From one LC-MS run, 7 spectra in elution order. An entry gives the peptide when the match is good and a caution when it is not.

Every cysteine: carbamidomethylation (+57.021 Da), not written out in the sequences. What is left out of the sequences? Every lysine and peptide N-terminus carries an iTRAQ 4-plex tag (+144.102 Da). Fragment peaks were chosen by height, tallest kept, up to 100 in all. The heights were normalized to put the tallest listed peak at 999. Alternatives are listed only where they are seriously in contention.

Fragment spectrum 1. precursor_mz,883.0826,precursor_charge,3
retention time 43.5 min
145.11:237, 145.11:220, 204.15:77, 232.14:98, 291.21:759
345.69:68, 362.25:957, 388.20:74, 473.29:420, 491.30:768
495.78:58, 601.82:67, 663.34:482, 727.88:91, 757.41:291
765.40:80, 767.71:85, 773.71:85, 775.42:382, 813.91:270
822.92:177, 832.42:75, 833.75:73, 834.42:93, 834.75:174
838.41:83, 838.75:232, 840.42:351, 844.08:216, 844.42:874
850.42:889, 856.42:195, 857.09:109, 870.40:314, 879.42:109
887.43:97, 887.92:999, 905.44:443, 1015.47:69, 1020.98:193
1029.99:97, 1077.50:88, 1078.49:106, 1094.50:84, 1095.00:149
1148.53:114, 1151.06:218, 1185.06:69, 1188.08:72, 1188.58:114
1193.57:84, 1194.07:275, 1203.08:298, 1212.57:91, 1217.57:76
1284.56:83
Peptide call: SSS[Phospho]KDSRPSQAAGDNQGDEAK
Reliability: 55%
Could also be: SS[Phospho]SKDSRPSQAAGDNQGDEAK - 40%
The fragments leave the site open.
Measured neutral mass: 2646.226 Da
What each peak is, taking the likeliest candidate: y1 = 291.21 | y2 = 362.25 | y3 = 491.30 | y5 = 663.34 | y7 = 905.44 | y9 = 1077.50 | y10 = 1148.53 | y15 2+ = 844.42 | y16 2+ = 887.92 | b1 = 232.14 | y3-H2O = 473.29 | y7-H2O = 887.43 | y16-NH3 2+ = 879.42 | b3-H3PO4 = 388.20 | b5-H3PO4 = 775.42 | b9-H3PO4 2+ = 601.82 | b13-H3PO4 2+ = 765.40 | b14-H3PO4 2+ = 822.92 | b18-H3PO4 2+ = 1029.99 | b19-H3PO4 2+ = 1094.50 | a1 = 204.15 | prec-H3PO4 3+ = 850.42 | tag ion = 145.11 | y9 isotope = 1078.49 | b19-H3PO4 2+ isotope = 1095.00

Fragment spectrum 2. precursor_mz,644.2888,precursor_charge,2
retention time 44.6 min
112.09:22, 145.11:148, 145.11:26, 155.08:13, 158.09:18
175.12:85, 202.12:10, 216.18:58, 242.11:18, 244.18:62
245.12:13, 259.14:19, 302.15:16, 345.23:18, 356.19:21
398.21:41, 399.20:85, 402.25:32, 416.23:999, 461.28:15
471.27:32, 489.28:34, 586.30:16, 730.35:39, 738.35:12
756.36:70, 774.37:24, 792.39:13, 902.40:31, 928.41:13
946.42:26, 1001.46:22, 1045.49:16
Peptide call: VTGSTS[Phospho]DPGSR
Reliability: 50%
Could also be: VTGST[Phospho]SDPGSR - 40%; VTGS[Phospho]TSDPGSR - 10%
The fragments leave the site open.
Measured neutral mass: 1286.563 Da
What each peak is, taking the likeliest candidate: y1 = 175.12 | y4 = 416.23 | b1 = 244.18 | b2 = 345.23 | b3 = 402.25 | b4 = 489.28 | y1-NH3 = 158.09 | y2-NH3 = 245.12 | y3-NH3 = 302.15 | y4-H2O = 398.21 | y4-NH3 = 399.20 | y10-H3PO4 = 946.42 | b4-H2O = 471.27 | b7-H3PO4 = 774.37 | a1 = 216.18 | a4 = 461.28 | internal PG = 155.08 | internal PGS = 242.11 | R-NH3 immonium = 112.09 | tag ion = 145.11

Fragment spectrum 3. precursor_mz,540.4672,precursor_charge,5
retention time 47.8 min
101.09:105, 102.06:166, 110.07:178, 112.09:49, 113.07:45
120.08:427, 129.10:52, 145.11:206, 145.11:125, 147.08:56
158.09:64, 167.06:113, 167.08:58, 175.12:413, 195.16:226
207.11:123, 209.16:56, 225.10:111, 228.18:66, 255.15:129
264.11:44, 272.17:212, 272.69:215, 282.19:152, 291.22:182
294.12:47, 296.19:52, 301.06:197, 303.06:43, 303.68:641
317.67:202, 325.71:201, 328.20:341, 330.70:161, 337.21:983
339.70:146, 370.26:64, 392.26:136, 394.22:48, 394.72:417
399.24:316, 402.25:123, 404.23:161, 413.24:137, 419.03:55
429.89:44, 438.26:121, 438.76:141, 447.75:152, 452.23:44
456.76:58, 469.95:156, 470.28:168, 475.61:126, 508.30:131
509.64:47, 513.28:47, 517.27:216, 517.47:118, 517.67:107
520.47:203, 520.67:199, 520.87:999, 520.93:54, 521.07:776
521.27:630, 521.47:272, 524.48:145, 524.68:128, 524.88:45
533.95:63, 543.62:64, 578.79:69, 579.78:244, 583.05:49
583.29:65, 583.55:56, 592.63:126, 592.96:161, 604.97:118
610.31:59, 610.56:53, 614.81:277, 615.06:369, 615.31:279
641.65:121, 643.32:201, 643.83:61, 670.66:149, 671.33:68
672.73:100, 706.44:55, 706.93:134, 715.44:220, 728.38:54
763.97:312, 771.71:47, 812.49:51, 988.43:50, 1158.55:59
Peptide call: KSSSFSEEKGES[Phospho]DDEKPR
Reliability: 75%
Could also be: KSSS[Phospho]FSEEKGESDDEKPR - 10%
The fragments leave the site open.
Measured neutral mass: 2697.300 Da
What each peak is, taking the likeliest candidate: y1 = 175.12 | y2 = 272.17 | y3 2+ = 272.69 | y4 2+ = 337.21 | y5 2+ = 394.72 | y6 2+ = 452.23 | b1 2+ = 209.16 | b3 2+ = 296.19 | b4 2+ = 339.70 | b5 2+ = 413.24 | b6 2+ = 456.76 | b7 2+ = 521.27 | b11 3+ = 543.62 | y1-NH3 = 158.09 | y2-NH3 = 255.15 | y4-H2O 2+ = 328.20 | y9-H3PO4 = 1158.55 | y9-H3PO4 2+ = 579.78 | b4-H2O 2+ = 330.70 | b5-H2O 2+ = 404.23 | b6-H2O 2+ = 447.75 | prec-H3PO4 5+ = 520.87 | internal DEK = 517.27 | E immonium = 102.06 | R-NH3 immonium = 112.09 | F immonium = 120.08 | tag ion = 145.11 | prec-H3PO4 5+ isotope = 521.07

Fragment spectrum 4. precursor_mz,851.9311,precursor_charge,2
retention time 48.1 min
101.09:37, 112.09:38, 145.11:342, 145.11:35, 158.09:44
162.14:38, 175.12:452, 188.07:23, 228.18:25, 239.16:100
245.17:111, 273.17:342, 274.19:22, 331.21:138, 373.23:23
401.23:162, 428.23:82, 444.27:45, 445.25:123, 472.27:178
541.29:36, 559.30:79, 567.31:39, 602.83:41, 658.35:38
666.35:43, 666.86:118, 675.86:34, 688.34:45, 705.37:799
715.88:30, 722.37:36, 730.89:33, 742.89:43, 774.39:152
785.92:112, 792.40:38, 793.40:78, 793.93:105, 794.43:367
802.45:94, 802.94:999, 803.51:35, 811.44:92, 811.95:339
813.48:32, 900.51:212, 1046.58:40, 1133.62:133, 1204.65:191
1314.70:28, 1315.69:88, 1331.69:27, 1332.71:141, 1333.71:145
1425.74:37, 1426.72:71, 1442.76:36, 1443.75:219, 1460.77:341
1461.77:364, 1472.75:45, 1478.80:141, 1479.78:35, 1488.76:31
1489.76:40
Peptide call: QQASKS[Phospho]PYNGVR
Reliability: 98%
Modified residues: phosphorylation on S6
Elemental formula: C64[13C]6H116N21[15N]2O24P
Cleavages seen: 9 of 11
Measured neutral mass: 1701.848 Da
Order not shown by the fragments: K5-S6, P7-Y8
What each peak is: y1 = 175.12 | y2 = 274.19 | y3 = 331.21 | y4 = 445.25 | y6 = 705.37 | b1 = 273.17 | b2 = 401.23 | b3 = 472.27 | b4 = 559.30 | y1-NH3 = 158.09 | y4-NH3 = 428.23 | y6-NH3 = 688.34 | y7-H3PO4 = 774.39 | y8-H3PO4 = 1046.58 | y9-H3PO4 = 1133.62 | y9-H3PO4 2+ = 567.31 | y10-H3PO4 = 1204.65 | y10-H3PO4 2+ = 602.83 | y11-H3PO4 = 1332.71 | y11-H3PO4 2+ = 666.86 | b4-H2O = 541.29 | b5-H2O = 813.48 | b6-H3PO4 = 900.51 | b10-H3PO4 = 1331.69 | b10-H3PO4 2+ = 666.35 | b11-H3PO4 2+ = 715.88 | a1 = 245.17 | a2 = 373.23 | a3 = 444.27 | prec-H3PO4 2+ = 802.94 | R-NH3 immonium = 112.09 | tag ion = 145.11 | y11-H3PO4 isotope = 1333.71

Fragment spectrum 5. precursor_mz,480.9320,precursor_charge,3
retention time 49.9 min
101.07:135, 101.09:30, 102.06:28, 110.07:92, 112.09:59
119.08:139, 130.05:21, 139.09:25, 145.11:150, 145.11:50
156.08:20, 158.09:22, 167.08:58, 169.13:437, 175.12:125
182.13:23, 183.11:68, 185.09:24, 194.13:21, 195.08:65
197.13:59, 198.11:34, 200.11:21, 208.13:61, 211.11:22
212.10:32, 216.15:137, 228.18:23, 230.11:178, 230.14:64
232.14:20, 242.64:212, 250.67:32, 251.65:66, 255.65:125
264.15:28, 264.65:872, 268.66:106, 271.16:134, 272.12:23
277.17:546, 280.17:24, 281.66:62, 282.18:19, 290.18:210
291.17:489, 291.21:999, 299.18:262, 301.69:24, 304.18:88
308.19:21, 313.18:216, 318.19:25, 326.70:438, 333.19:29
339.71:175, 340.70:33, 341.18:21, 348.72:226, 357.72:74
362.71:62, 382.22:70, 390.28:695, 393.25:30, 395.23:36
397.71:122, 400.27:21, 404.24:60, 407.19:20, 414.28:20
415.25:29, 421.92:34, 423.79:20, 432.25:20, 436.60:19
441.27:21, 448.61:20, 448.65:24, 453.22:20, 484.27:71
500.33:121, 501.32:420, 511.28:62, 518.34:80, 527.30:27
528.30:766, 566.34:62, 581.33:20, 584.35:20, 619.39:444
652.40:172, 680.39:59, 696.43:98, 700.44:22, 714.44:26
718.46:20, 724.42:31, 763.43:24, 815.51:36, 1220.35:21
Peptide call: RGTS[Phospho]PVTQVK
Reliability: 98%
Modified residues: phosphorylation on S4
Elemental formula: C53[13C]6H106N17[15N]2O20P
Cleavages seen: 7 of 9
Measured neutral mass: 1439.774 Da
Order not shown by the fragments: R1-T3
What each peak is: y1 = 291.21 | y2 = 390.28 | y3 = 518.34 | y4 = 619.39 | y5 = 718.46 | y6 = 815.51 | b3 2+ = 230.14 | y3-H2O = 500.33 | y3-NH3 = 501.32 | y4-NH3 2+ = 301.69 | y5-H2O = 700.44 | b3-H2O = 441.27 | b4-H3PO4 = 528.30 | b4-H3PO4 2+ = 264.65 | b5-H3PO4 2+ = 313.18 | b6-H3PO4 = 724.42 | b6-H3PO4 2+ = 362.71 | b7-H2O 2+ = 453.22 | internal PV-CO = 169.13 | internal PV = 197.13 | internal TQ-H2O = 212.10 | internal TQ = 230.11 | Q immonium = 101.07 | R-NH3 immonium = 112.09 | tag ion = 145.11

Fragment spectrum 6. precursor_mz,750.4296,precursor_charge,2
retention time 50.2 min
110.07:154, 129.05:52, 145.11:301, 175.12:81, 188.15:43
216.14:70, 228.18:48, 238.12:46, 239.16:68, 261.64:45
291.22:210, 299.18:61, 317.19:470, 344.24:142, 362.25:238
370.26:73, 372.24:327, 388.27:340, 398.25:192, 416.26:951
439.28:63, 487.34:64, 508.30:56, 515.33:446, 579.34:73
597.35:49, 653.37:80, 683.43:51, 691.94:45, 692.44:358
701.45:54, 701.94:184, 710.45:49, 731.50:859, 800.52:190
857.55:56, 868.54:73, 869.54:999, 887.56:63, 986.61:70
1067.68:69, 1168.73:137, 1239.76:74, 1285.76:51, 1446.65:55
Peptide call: ATVVSS[Phospho]PKAK
Reliability: 98%
Modified residues: phosphorylation on S6
Elemental formula: C55[13C]9H115N15[15N]3O20P
Cleavages seen: 7 of 9
Measured neutral mass: 1498.845 Da
Order not shown by the fragments: S5-S6, P7-K8
What each peak is: y1 = 291.22 | y2 = 362.25 | y4 = 731.50 | b1 = 216.14 | b2 = 317.19 | b3 = 416.26 | b4 = 515.33 | y2-H2O = 344.24 | y5-H3PO4 = 800.52 | y6-H3PO4 = 887.56 | b2-H2O = 299.18 | b3-H2O = 398.25 | a1 = 188.15 | a3 = 388.27 | a4 = 487.34 | prec-H3PO4 2+ = 701.45 | internal PK = 370.26 | tag ion = 145.11

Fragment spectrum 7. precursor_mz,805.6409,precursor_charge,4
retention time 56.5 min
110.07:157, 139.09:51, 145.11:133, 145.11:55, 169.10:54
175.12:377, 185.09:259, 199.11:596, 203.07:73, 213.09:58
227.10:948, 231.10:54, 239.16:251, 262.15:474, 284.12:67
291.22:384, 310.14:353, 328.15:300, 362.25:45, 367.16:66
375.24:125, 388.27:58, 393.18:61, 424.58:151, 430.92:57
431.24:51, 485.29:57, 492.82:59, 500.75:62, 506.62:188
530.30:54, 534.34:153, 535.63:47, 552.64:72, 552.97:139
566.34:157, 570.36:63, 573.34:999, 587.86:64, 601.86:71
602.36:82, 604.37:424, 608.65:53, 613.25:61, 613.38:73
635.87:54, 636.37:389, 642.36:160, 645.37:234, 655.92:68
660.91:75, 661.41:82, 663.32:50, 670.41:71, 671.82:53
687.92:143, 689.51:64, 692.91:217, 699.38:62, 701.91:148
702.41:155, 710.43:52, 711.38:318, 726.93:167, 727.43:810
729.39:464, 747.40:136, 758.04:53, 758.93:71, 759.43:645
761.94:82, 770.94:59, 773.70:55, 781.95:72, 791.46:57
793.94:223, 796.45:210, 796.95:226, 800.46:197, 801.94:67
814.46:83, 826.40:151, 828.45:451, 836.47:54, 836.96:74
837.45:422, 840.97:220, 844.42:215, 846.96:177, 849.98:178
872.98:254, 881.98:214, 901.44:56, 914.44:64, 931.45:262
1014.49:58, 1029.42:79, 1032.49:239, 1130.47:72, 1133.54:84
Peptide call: KKHTGM[Oxidation]ASIDSSAPETTSDSS[Phospho]PTLSR
Reliability: 95%
Modified residues: oxidation on M6 and phosphorylation on S21
Elemental formula: C121[13C]9H220N36[15N]3O51PS
Cleavages seen: 15 of 25
Measured neutral mass: 3218.534 Da
Order not shown by the fragments: K1-K2, H3-G5, S12-A13, P14-T16, S18-S21, P22-T23
What each peak is: y1 = 175.12 | y2 = 262.15 | y3 = 375.24 | y5 = 573.34 | y9 = 1029.42 | y10 = 1130.47 | b2 = 689.51 | b5 2+ = 492.82 | b6 2+ = 566.34 | b7 2+ = 601.86 | b8 2+ = 645.37 | b9 2+ = 701.91 | b10 2+ = 759.43 | b10 3+ = 506.62 | b11 3+ = 535.63 | b13 2+ = 881.98 | y6-H3PO4 = 642.36 | y7-H3PO4 = 729.39 | y8-H3PO4 = 844.42 | y9-H3PO4 = 931.45 | y10-H3PO4 = 1032.49 | y11-H3PO4 = 1133.54 | b8-H2O 2+ = 636.37 | b9-H2O 2+ = 692.91 | b11-H2O 2+ = 793.94 | b12-H2O 2+ = 837.45 | b13-H2O 2+ = 872.98 | internal AP = 169.10 | internal PT = 199.11 | internal DS = 203.07 | internal ET-H2O = 213.09 | internal PE = 227.10 | internal ET = 231.10 | internal PET-H2O = 310.14 | internal PET = 328.15 | H immonium = 110.07 | tag ion = 145.11 | b7 2+ isotope = 602.36 | b9 2+ isotope = 702.41

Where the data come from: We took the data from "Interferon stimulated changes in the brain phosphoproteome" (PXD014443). Organism(s): Mus musculus. Sample conditions: material: primary astrocytes; extract: singly phosphorylated peptides; fraction: 2. For digestion, trypsin was used. Acquisition instrument: Q Exactive.